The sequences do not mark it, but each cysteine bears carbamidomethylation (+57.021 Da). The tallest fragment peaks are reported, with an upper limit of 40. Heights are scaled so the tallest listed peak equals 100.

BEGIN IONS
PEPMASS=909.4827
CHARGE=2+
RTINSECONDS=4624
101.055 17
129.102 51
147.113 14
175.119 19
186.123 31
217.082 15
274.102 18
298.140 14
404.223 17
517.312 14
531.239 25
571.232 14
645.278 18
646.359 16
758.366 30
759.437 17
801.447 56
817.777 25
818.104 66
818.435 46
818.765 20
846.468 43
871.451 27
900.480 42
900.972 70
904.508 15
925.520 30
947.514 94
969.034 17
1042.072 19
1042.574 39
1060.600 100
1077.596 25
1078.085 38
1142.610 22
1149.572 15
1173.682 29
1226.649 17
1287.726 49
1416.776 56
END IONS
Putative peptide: TDGKENLLTSLEIASAR (99%)
Mass error: -1.2 ppm
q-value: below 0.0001
Peak identities: {"175.119": "y1", "186.123": "int GK", "217.082": "b2", "274.102": "b3", "404.223": "y4", "517.312": "y5", "531.239": "b5", "645.278": "b6", "646.359": "y6", "758.366": "b7", "759.437": "y7", "801.447": "y15²⁺", "846.468": "y8", "871.451": "b8", "900.480": "p-H2O²⁺", "900.972": "p-NH3²⁺", "947.514": "y9", "1060.600": "y10", "1173.682": "y11", "1287.726": "y12", "1416.776": "y13"}

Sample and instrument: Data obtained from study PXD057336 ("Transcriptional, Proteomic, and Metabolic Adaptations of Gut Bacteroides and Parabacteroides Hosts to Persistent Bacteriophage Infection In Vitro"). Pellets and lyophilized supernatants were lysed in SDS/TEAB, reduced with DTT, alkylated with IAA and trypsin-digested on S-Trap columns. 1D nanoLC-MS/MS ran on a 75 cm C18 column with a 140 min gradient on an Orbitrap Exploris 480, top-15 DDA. Protein cleavage by trypsin. Recorded with HCD fragmentation (instrument: Orbitrap Exploris 480).